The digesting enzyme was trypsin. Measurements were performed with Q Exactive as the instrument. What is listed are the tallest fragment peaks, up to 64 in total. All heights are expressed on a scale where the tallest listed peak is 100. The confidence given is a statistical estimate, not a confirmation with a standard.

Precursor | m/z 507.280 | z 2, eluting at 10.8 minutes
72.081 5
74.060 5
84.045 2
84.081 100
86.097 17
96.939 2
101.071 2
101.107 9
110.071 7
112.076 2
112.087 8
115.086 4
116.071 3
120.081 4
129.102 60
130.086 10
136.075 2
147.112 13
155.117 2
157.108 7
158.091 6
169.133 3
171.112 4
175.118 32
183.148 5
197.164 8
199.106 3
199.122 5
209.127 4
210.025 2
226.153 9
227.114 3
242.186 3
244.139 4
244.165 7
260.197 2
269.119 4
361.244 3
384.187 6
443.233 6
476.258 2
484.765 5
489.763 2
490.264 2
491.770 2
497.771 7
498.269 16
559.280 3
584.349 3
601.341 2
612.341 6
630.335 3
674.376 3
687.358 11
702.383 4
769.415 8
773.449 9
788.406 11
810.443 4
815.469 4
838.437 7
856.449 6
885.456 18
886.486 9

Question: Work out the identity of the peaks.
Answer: 175.118 -> y1 | 630.335 -> y6 | 687.358 -> y7 | 788.406 -> y8 | 885.456 -> y9 | 443.233 -> y9 2+ | 226.153 -> b2 | 157.108 -> y1-H2O | 158.091 -> y1-NH3 | 209.127 -> b2-NH3 | 101.107 -> a1 | 498.269 -> precursor-H2O 2+ | 72.081 -> immonium V | 74.060 -> immonium T | 84.081 -> immonium K-NH3 | 112.087 -> immonium R-NH3

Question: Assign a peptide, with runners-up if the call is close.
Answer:
1. KPTGPMAGVR [near certain, 99%]

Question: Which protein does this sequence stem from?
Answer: Uncharacterized protein (NITMOv2_0369, A0A0K2G791), residues 88 to 97.